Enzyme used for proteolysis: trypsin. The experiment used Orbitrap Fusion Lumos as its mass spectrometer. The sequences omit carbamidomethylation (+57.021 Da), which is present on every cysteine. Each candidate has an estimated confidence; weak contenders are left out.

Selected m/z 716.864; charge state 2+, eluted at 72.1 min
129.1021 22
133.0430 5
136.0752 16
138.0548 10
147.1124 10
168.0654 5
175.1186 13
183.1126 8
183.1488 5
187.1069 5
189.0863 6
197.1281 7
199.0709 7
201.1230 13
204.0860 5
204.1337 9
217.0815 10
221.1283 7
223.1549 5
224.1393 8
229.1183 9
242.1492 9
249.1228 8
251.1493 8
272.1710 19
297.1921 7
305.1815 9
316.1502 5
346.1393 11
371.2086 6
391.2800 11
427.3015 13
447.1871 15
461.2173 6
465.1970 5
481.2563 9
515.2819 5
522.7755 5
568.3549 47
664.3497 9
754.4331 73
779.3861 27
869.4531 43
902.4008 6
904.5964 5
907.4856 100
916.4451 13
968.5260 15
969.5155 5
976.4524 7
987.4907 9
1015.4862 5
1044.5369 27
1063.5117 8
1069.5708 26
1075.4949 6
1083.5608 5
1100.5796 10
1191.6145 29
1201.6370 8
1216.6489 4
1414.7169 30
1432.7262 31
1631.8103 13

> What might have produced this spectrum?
{"DTFTVDWPAKPR": 0.99}

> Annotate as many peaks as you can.
y1 (175.12), a2 (189.09), b2-H2O (199.07), b2 (217.08), y2 (272.17), int(PAK) (297.19), int(TVD) (316.15), b3-H2O (346.14), b4-H2O (447.19), b4 (465.20), y5 (568.35), y6 (754.43), y7 (869.45), y8 (968.53), y9 (1069.57), y10 (1216.65), parent (1432.73)

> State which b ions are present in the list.
b2 and b4.